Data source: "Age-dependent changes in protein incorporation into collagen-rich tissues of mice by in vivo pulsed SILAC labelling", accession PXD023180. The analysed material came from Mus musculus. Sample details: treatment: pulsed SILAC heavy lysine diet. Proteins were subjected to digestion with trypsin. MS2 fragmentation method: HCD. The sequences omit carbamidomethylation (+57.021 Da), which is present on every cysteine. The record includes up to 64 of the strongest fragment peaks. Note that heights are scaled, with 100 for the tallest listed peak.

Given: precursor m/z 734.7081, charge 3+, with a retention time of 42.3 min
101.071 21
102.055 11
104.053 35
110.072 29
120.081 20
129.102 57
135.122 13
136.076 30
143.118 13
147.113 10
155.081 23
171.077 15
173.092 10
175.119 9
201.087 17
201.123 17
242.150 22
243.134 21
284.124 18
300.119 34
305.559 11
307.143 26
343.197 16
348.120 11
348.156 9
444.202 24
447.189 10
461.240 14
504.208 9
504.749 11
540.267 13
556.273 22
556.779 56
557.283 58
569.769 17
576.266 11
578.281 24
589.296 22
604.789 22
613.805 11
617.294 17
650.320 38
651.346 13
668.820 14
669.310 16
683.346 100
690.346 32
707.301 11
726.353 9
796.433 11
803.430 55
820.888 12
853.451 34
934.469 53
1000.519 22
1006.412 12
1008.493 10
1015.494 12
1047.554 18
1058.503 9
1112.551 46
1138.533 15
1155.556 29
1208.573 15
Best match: KVDPSYLMLPGESAR[Deamidated]LHCK
Match probability: 90%
Calculated monoisotopic mass: 2201.0973 Da; Precursor error: +2.3 ppm; Explained intensity: 44%; Backbone bonds with an ion: 10 of 18; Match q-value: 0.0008; Protein: Titin (Ttn, A2ASS6); Position in protein: 4630-4648; Organism: Mus musculus; Residues whose order the peaks leave open: K1-D3, P4-Y6, G11-R15
Annotated peaks: [(557.283, "y4"), (129.102, "y1-H2O"), (803.430, "b7"), (934.469, "b8"), (104.053, "Imm-M"), (300.119, "int(DPS)"), (690.346, "b6"), (136.076, "Imm-Y"), (1155.556, "y10"), (110.072, "Imm-H"), (307.143, "y2"), (444.202, "y3"), (578.281, "y10++"), (284.124, "int(PGE)"), (1047.554, "b9"), (569.769, "y10-NH3++"), (343.197, "b3"), (1138.533, "y10-NH3"), (461.240, "int(PSYL)"), (102.055, "Imm-E"), (147.113, "y1"), (1058.503, "y9"), (348.156, "int(PSY)")]